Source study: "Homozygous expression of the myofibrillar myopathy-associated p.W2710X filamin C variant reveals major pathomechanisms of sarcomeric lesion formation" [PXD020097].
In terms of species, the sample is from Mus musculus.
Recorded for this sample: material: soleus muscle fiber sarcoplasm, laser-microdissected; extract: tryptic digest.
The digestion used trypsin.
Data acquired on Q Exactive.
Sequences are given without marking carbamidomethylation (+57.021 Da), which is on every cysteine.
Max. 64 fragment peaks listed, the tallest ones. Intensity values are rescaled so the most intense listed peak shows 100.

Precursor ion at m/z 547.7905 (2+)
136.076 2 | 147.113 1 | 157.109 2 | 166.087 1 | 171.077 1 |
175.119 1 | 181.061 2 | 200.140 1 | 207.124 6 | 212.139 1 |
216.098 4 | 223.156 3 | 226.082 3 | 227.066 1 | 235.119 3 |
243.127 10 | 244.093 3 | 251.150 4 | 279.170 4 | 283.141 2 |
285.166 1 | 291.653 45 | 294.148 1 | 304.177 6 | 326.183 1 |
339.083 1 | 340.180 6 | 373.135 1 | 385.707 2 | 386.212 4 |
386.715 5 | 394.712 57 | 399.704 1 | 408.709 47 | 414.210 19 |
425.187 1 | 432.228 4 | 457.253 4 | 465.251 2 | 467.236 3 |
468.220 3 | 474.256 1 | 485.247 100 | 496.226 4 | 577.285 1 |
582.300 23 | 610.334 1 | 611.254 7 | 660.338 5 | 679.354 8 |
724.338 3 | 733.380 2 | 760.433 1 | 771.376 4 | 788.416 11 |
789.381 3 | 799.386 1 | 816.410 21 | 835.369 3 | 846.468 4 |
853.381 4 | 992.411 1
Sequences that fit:
#1 RQEAPPHIF, probability 99%
Modifications: none | Elemental formula: C50H75N15O13 | Calculated mass: 1093.5669 Da | Precursor mass error: -0.4 ppm | Explained intensity: 69% | Bond coverage: 7 of 8
Annotated peaks: 166.09 [y1], 279.17 [y2], 610.33 [y5], 285.17 [b2], 414.21 [b3], 485.25 [b4], 243.13 [b4²⁺], 582.30 [b5], 291.65 [b5²⁺], 679.35 [b6], 340.18 [b6²⁺], 816.41 [b7], 408.71 [b7²⁺], 465.25 [b8²⁺], 467.24 [b4-H2O], 468.22 [b4-NH3], 283.14 [b5-NH3²⁺], 799.39 [b7-NH3], 399.70 [b7-H2O²⁺], 386.21 [a3], 457.25 [a4], 788.42 [a7], 207.12 [internal PH-CO], 223.16 [internal HI-CO], 235.12 [internal PH], 251.15 [internal HI]